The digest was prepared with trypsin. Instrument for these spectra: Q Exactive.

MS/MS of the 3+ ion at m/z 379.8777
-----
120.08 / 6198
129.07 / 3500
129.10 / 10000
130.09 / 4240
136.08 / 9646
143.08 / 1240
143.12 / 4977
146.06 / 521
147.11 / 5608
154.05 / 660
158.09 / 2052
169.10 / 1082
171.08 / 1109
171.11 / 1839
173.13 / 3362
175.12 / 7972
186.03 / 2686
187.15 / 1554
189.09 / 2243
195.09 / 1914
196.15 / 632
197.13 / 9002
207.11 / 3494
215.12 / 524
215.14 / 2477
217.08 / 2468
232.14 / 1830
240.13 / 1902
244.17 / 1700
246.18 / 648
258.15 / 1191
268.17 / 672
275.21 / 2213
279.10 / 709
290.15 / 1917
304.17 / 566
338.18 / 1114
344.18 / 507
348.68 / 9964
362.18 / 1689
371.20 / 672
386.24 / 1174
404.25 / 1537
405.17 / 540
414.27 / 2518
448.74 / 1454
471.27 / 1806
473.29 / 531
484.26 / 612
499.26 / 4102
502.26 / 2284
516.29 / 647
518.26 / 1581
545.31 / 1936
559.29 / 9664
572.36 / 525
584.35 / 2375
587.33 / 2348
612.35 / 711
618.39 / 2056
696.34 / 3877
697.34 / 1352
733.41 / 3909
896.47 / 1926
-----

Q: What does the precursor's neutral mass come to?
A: Taking the proton mass 1.00728 off the m/z and then multiplying by 3 gives 1136.611 Da.

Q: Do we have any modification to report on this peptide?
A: Modifications to report: none.

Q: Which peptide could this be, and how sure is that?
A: VAAYDTIEKK - 0.99

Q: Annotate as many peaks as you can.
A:
y1-H2O	129.10
y1-NH3	130.09
immonium Y	136.08
a2	143.12
y1	147.11
b2	171.11
y2	275.21
y3-H2O	386.24
y3	404.25
y7++	448.74
y8++	484.26
y5	618.39
y6	733.41
y7	896.47

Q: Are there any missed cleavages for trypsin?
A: Number missed: 1, directly after K9.